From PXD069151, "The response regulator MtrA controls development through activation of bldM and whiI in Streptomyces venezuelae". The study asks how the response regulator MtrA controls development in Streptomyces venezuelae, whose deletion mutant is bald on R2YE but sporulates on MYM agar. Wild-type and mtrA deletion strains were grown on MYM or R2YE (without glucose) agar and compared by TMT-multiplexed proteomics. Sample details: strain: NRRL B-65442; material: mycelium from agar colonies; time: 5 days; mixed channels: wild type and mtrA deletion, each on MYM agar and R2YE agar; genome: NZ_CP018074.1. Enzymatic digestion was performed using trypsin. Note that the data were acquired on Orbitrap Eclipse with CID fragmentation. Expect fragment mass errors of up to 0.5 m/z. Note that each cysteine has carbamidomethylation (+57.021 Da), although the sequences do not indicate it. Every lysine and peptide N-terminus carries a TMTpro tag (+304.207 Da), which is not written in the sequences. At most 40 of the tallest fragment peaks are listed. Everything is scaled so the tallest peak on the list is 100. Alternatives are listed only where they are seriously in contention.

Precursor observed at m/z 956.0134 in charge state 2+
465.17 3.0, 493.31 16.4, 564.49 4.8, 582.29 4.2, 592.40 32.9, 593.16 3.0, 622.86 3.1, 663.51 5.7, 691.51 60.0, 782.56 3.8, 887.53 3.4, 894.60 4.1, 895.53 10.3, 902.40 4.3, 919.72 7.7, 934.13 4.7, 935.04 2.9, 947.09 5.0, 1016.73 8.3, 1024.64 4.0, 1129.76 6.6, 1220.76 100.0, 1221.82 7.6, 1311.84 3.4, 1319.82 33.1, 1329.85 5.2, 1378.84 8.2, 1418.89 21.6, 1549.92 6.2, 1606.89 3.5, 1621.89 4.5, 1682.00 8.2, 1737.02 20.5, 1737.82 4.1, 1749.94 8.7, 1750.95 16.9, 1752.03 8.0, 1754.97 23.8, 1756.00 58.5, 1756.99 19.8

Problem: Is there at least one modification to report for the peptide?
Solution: No.

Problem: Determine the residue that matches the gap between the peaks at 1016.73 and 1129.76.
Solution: Between the peaks lies a gap of 113.03, matching leucine or isoleucine (L/I), for which the residue mass is 113.08.

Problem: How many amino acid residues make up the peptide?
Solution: Length: 14 residues.

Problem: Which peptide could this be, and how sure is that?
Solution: GMVVPVEITVYEDR
Chance of being right: 99%

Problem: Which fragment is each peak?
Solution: 493.31 [b2] | 564.49 [a3] | 582.29 [y4] | 592.40 [b3] | 663.51 [a4] | 691.51 [b4] | 782.56 [y6] | 887.53 [b6] | 895.53 [y7] | 947.09 [precursor-H2O^2] | 1016.73 [b7] | 1024.64 [y8] | 1129.76 [b8] | 1220.76 [y10] | 1221.82 [y10 isotope] | 1311.84 [b10-H2O] | 1319.82 [y11] | 1329.85 [b10] | 1418.89 [y12] | 1549.92 [y13] | 1621.89 [b12] | 1737.02 [b13] | 1737.82 [b13 isotope]

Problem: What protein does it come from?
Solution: Large ribosomal subunit protein uL11 (rplK, A0A5P1ZQF3), residues 54 to 67.